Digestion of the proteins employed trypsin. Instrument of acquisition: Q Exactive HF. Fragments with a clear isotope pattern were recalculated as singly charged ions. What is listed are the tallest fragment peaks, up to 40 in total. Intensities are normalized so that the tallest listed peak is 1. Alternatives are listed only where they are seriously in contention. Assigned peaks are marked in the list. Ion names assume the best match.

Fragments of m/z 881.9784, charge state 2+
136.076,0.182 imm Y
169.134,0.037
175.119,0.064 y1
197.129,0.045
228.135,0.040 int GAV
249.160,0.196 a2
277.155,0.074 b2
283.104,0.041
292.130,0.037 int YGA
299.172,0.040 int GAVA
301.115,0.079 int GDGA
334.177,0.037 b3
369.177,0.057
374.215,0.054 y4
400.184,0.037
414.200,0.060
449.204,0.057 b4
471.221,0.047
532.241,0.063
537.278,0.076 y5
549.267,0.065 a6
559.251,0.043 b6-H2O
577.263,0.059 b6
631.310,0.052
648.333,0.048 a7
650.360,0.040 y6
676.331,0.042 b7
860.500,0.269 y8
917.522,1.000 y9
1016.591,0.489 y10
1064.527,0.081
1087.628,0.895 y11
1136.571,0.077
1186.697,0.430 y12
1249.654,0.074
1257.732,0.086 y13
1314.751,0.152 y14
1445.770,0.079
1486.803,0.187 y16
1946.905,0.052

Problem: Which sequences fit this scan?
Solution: YLGDGAVAVGPLLYGAAR [99%]

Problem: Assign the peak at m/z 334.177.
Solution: The peak at m/z 334.177 comes from b3, that is, the first 3 residues (YLG), charge 1+.

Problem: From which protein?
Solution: Enoyl-[acyl-carrier-protein] reductase (NADPH) FabL (fabL1, A0ABY3YTR7), residues 114 to 131.

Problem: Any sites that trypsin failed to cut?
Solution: None were missed.